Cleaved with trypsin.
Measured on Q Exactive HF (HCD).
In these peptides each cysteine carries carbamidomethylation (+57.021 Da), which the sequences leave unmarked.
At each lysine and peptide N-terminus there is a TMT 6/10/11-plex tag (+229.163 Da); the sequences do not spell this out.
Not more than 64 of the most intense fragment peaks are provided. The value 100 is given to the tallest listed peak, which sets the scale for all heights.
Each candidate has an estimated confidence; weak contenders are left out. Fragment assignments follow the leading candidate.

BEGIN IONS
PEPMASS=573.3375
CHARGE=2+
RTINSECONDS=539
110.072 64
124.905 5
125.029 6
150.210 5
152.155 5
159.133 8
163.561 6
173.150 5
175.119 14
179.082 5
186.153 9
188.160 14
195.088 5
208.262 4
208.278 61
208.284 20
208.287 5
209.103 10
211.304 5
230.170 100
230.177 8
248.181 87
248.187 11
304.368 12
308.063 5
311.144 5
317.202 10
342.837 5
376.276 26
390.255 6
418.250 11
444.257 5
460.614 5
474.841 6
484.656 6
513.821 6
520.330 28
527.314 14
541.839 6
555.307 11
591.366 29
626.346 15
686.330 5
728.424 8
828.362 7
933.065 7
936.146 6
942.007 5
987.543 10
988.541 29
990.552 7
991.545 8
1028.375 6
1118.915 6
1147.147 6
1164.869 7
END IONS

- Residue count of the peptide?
  Its length is 7 residues.

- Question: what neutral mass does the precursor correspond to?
  1144.660 Da. Working: subtract the proton mass 1.00728 from the m/z, then multiply by 2.

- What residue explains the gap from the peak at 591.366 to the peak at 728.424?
  Subtraction gives 137.058, which matches the residue mass of histidine (H) (137.059).

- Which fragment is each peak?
  376.276 y1 +K, 520.330 y3 +GS, 591.366 y4 +A, 728.424 y5 +H, 317.202 b1 +S, 418.250 b2 +T, 555.307 b3 +H, 626.346 b4 +A, 390.255 a2, 527.314 a3, 110.072 Imm-H, 230.170 intact tag

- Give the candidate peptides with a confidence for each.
  STHAGSK - good

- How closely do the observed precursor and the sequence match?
  Error in ppm: -0.1 (calculated m/z 573.3376).

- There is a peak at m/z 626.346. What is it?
  m/z 626.346 corresponds to b4, i.e. the first 4 residues (STHA), charge 1+.